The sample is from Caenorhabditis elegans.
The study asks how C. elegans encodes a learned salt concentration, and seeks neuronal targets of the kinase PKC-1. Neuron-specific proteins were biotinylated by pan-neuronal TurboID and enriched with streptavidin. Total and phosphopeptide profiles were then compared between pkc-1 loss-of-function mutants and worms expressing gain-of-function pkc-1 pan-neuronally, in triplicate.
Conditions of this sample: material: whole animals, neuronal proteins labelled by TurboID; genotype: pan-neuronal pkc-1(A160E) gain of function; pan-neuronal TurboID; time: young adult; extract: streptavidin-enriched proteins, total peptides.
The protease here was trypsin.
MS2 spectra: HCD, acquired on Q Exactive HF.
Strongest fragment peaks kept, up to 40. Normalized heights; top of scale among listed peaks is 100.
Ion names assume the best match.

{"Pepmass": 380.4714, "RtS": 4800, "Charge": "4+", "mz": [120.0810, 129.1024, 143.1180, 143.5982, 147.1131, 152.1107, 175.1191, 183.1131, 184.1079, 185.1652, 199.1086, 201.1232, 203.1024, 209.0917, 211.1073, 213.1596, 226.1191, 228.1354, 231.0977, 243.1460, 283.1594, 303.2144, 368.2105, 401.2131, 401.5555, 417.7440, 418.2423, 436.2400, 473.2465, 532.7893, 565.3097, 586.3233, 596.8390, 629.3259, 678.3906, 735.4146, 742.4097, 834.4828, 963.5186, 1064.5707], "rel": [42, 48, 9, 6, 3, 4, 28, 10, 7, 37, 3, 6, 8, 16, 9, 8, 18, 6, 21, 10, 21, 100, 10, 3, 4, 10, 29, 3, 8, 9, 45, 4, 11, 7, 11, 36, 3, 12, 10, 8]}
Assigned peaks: 175.1191 y1 +R; 303.2144 y2 +K; 152.1107 y2²⁺; 418.2423 y3 +D; 565.3097 y4 +F; 283.1594 y4²⁺; 678.3906 y5 +L; 735.4146 y6 +G; 368.2105 y6²⁺; 834.4828 y7 +V; 417.7440 y7²⁺; 963.5186 y8 +E; 1064.5707 y9 +T; 532.7893 y9²⁺; 596.8390 y10²⁺ +K; 436.2400 y11³⁺ +N; 213.1596 b2 +VL; 143.5982 y2-NH3²⁺; 401.2131 y3-NH3; 185.1652 a2; 203.1024 internal-TE-CO; 228.1354 internal-LN; 231.0977 internal-TE; 243.1460 internal-NK; 120.0810 imm. F
Sequence: VLNKTEVGLFDKR
How sure: 99%
Modifications: none | Precursor mass error: -0.1 ppm | Share of listed intensity explained: 76% | Cleavages seen: 11 of 12 | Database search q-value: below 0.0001 | Protein: Putative ATP synthase subunit f, mitochondrial (R53.4, Q22021) | Species: Caenorhabditis elegans | Measured neutral mass: 1517.856 Da | Residues the ladder does not order: V1-L2